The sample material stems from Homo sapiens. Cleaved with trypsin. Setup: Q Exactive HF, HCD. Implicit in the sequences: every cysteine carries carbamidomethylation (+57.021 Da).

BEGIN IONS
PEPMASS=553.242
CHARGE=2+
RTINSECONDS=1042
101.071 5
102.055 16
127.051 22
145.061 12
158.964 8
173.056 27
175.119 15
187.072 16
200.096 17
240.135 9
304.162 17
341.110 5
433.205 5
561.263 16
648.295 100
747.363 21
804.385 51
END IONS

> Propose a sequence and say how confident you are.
{"GDEGVSQEER": "very strong"}

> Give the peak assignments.
175.119 [y1], 304.162 [y2], 433.205 [y3], 561.263 [y4], 648.295 [y5], 747.363 [y6], 804.385 [y7], 173.056 [b2], 341.110 [b4-18], 145.061 [a2], 187.072 [internal-EG], 101.071 [imm. Q], 102.055 [imm. E]